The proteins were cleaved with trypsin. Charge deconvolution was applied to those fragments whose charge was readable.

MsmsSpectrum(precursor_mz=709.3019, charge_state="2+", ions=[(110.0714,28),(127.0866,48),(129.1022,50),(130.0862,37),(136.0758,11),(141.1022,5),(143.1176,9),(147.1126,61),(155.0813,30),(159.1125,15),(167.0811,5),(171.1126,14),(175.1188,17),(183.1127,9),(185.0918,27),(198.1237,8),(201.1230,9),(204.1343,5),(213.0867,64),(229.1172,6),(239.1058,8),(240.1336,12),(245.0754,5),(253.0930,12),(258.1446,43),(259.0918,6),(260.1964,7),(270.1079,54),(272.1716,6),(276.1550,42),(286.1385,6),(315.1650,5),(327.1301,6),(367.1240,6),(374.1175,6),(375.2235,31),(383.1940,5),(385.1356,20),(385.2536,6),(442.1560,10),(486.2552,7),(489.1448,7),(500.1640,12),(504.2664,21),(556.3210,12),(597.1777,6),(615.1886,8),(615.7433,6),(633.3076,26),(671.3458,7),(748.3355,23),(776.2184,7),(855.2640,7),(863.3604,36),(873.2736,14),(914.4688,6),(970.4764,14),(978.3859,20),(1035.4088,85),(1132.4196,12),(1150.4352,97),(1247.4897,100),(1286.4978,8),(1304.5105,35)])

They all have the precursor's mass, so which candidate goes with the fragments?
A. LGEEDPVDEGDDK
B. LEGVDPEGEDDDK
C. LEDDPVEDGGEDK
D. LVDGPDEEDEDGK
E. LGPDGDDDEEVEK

LGPDGDDDEEVEK (E).

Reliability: 99%
Ion assignments: 127.0866: int(GP-CO) | 129.1022: y1-H2O | 130.0862: y1-NH3 | 143.1176: a2 | 147.1126: y1 | 155.0813: int(GP) | 171.1126: b2 | 185.0918: int(PD-CO) | 201.1230: int(EV-CO) | 213.0867: int(PD) | 229.1172: int(EV) | 245.0754: int(DE) | 258.1446: y2-H2O | 259.0918: int(EE) | 270.1079: int(GPD) | 276.1550: y2 | 327.1301: int(GPDG) | 374.1175: int(DEE) | 375.2235: y3 | 383.1940: b4 | 385.1356: int(PDGD) | 486.2552: y4-H2O | 489.1448: int(DDEE) | 500.1640: int(PDGDD) | 504.2664: y4 | 615.1886: int(PDGDDD) | 633.3076: y5 | 748.3355: y6 | 863.3604: y7 | 978.3859: y8 | 1035.4088: y9 | 1132.4196: y10-H2O | 1150.4352: y10 | 1247.4897: y11 | 1286.4978: y12-H2O | 1304.5105: y12